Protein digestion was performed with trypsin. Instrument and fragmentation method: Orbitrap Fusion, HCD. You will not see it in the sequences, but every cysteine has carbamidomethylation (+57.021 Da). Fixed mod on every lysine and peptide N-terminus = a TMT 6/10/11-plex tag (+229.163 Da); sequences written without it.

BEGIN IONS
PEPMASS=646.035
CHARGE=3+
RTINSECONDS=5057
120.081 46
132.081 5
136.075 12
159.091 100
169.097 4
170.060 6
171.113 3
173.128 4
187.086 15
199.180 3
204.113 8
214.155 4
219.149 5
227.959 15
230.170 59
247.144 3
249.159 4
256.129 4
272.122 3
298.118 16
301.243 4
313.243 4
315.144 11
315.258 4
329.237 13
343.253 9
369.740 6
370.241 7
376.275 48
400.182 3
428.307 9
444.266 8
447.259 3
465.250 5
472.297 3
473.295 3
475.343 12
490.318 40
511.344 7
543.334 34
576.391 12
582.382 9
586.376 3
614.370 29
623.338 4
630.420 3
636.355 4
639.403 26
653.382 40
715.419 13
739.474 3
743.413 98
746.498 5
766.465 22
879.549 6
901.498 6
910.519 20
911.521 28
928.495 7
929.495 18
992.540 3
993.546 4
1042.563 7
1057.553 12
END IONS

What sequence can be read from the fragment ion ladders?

Precursor record: m/z 646.035 | charge 3+ | neutral mass 1935.083 Da.

y series read C-terminus first; origin at water plus a proton (19.018):
y1 376.275: +357.257 = K(+229.16)
y2 490.318: +114.043 = N
y3 653.382: +163.064 = Y
y4 766.465: +113.083 = L/I
y5 879.549: +113.084 = L/I
From: last y ion; to: whole peptide (MH+); difference: 1056.54 = a gap (residues unknown)

b ladder, read from the N-terminal end, beginning with a proton (1.007):
b1 329.237: +328.230 = V with the terminal +229.16
b2 428.307: +99.070 = V
b3 543.334: +115.027 = D
b4 614.370: +71.036 = A
b5 743.413: +129.043 = E
b6 929.495: +186.082 = W
b7 1057.553: +128.058 = Q

The matched sequence, VVDAEWQILYNK, has a theoretical mass of 1935.087 Da. The steps do not tell L from I, so the letters chosen there are not shown by the ladders.

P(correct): 99%
Fragment assignments: 136.08 = imm. Y, 159.09 = imm. W, 230.17 = tag ion, 301.24 = a1, 315.14 = int. WQ, 329.24 = b1, 376.28 = y1, 428.31 = b2, 473.30 = y2-NH3, 490.32 = y2, 543.33 = b3, 586.38 = a4, 614.37 = b4, 636.36 = y3-NH3, 653.38 = y3, 715.42 = a5, 743.41 = b5, 766.47 = y4, 879.55 = y5, 901.50 = a6, 929.50 = b6, 1057.55 = b7